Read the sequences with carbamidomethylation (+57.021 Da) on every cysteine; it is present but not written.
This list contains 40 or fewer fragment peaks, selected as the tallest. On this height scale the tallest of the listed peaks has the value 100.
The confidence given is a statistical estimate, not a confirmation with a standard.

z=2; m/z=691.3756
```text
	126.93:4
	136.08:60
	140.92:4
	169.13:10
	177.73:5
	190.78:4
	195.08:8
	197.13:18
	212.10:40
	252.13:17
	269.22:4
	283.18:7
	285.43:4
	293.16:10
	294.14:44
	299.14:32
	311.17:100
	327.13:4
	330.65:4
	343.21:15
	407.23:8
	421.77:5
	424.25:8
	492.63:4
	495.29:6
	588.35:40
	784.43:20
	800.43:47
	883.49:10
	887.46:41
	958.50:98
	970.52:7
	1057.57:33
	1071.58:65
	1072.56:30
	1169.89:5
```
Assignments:
169.13 internal PV-28
195.08 b2-17
197.13 internal PV
212.10 b2
283.18 a3
293.16 b3-18
294.14 b3-17
311.17 b3
407.23 b4-17
424.25 b4
495.29 b5
588.35 y6
800.43 y8
887.46 y9
958.50 y10
1071.58 y11
Best candidate: NPVIASPDVGGVTR
Confidence: good
Also possible: none found
Calculated monoisotopic mass: 1380.7361 Da
Matched intensity: 67%
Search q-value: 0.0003
Taxon: Helicobacter pylori
Measured neutral mass: 1380.737 Da
Order not fixed by the main ion series: N1-P2, P7-D8, V9-R14

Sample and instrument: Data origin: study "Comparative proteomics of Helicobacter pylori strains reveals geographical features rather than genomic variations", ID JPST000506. Sample conditions: organism: Helicobacter pylori. Protease: trypsin.